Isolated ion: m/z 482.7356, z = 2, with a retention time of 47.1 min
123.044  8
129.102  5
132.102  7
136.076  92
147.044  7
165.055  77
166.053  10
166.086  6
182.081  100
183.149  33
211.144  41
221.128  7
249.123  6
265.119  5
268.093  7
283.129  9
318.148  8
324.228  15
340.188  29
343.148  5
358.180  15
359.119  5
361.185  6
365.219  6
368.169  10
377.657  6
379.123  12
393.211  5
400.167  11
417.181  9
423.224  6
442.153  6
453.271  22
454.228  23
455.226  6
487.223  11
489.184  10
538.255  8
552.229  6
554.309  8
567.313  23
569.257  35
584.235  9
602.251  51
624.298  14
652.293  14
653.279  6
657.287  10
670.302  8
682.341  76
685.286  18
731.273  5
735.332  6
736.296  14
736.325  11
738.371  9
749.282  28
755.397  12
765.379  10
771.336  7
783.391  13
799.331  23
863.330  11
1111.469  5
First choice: LPIENDTY - 0.98
Calculated monoisotopic mass: 963.4549 Da
Precursor error: +1.8 ppm
Matched intensity: 51%
Bonds covered: 6 of 7
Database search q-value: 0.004
Taxon: Homo sapiens
Precursor neutral mass: 963.457 Da
Residues the ladder does not order: L1-P2
Peak labels:
182.081: y1
136.076: Y immonium
682.341: b6
211.144: b2
569.257: PIEND internal
183.149: a2
340.188: PIE internal
454.228: PIEN internal
567.313: b5
453.271: b4
324.228: b3
783.391: b7
755.397: a7
765.379: b7-18
283.129: y2
670.302: PIENDT internal
359.119: END internal
265.119: y2-18

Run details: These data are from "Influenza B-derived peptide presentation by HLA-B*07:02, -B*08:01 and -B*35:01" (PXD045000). Species of origin: Homo sapiens. The sample: strain: C1R.B*35:01; material: B-lymphoblastoid cells; genotype: transfected with HLA-B*35:01; treatment: uninfected; extract: HLA class I peptides immunopurified with W6/32 antibody; fraction: pool 4. The spectra come from peptides that were not subjected to protease digestion. MS/MS acquired on Q Exactive.